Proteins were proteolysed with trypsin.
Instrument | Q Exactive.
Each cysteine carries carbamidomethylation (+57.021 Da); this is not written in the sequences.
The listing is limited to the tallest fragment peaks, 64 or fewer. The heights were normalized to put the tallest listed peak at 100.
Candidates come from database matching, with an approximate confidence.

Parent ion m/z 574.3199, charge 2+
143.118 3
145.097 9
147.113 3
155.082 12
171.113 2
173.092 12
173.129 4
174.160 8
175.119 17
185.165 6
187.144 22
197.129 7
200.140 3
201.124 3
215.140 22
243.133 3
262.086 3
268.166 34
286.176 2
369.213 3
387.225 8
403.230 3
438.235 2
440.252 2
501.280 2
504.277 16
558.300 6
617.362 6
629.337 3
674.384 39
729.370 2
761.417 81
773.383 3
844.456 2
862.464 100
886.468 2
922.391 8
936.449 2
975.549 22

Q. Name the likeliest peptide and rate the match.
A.
#1 ATITSGLTVQ[Deamidated]R (very high, 98%)

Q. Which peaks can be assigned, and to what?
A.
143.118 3 int GL-CO
145.097 9 a2
147.113 3 ?
155.082 12 b2-H2O
171.113 2 int GL
173.092 12 b2
173.129 4 int TV-CO
174.160 8 ?
175.119 17 y1
185.165 6 ?
187.144 22 int TI-CO
197.129 7 int TI-H2O
200.140 3 ?
201.124 3 int TV
215.140 22 int TI
243.133 3 ?
262.086 3 ?
268.166 34 b3-H2O
286.176 2 b3
369.213 3 b4-H2O
387.225 8 b4
403.230 3 y3
438.235 2 ?
440.252 2 ?
501.280 2 ?
504.277 16 y4
558.300 6 ?
617.362 6 y5
629.337 3 ?
674.384 39 y6
729.370 2 ?
761.417 81 y7
773.383 3 ?
844.456 2 y8-H2O
862.464 100 y8
886.468 2 ?
922.391 8 ?
936.449 2 ?
975.549 22 y9

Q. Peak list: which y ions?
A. y1, y3, y4, y5, y6, y7, y8 and y9.